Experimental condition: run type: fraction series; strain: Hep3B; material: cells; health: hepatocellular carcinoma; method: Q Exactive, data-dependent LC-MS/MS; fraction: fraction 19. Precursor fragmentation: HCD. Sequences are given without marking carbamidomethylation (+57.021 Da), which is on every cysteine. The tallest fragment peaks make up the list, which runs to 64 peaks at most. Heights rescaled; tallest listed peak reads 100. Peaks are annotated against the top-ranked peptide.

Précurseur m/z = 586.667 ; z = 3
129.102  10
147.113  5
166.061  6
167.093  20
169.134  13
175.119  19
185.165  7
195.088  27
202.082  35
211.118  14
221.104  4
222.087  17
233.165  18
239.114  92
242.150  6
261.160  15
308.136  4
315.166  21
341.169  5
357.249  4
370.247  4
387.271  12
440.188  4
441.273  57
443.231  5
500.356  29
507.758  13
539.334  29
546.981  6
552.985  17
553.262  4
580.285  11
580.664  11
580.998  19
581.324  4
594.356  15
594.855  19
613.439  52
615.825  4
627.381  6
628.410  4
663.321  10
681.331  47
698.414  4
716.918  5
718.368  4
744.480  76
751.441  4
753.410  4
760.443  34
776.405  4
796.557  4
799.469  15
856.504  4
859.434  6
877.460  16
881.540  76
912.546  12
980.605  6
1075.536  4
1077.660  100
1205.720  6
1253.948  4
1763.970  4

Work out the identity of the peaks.
1077.660 -> y9, 239.114 -> b2, 744.480 -> y6, 881.540 -> y7, 441.273 -> y7++, 613.439 -> y5, 681.331 -> b6, 202.082 -> internal SN, 760.443 -> y13++, 539.334 -> y9++, 500.356 -> y4, 315.166 -> internal SNL, 594.855 -> y10-NH3++, 580.998 -> p-H2O+++ isotope, 175.119 -> y1, 552.985 -> y14+++, 877.460 -> b8, 211.118 -> a2, 507.758 -> b9++, 387.271 -> y3, 580.664 -> p-H2O+++, 663.321 -> b6-H2O, 859.434 -> b8-H2O, 1205.720 -> y10, 980.605 -> y8, 242.150 -> internal LQ, 341.169 -> b6++, 440.188 -> b4, 308.136 -> b3-H2O, 751.441 -> y13-H2O++, 370.247 -> y3-NH3, 221.104 -> b2-H2O

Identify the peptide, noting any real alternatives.
THSNLQPVHMILVLR
Confidence: 99%